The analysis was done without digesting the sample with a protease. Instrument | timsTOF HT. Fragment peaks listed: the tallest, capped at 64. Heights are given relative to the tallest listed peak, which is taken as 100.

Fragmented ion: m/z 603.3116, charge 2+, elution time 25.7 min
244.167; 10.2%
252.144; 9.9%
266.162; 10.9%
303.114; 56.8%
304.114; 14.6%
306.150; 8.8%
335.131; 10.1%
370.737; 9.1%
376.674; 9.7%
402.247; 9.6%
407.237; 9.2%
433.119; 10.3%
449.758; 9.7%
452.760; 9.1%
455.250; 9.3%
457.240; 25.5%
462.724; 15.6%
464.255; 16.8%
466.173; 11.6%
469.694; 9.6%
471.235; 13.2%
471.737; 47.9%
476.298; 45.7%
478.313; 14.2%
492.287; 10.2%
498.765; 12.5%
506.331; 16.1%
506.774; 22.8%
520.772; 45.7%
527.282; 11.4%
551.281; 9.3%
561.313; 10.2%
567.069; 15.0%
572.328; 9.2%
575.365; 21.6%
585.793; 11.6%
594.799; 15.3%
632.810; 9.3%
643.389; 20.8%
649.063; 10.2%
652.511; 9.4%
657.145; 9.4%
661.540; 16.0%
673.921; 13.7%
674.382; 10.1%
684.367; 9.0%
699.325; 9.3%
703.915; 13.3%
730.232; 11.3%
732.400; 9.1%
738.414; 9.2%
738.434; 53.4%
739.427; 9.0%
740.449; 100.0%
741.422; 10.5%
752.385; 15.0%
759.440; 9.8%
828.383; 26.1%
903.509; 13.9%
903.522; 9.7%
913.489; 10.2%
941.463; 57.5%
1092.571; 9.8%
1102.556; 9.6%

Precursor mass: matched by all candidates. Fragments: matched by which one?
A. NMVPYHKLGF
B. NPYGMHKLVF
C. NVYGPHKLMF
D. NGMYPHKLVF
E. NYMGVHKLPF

D fits best. b and y ions matched in the spectrum: 1 for A, 6 for B, 2 for C, 10 for D and 3 for E.

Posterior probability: 99%
Identified fragments:
b3	303.114
b8-NH3++	462.724
b4	466.173
b8++	471.235
int PHKL	476.298
int HKLV	478.313
y4	506.331
b9++	520.772
int PHKLV	575.365
p-NH3++	594.799
y5	643.389
y6	740.449
b7	828.383
y7	903.509
b8	941.463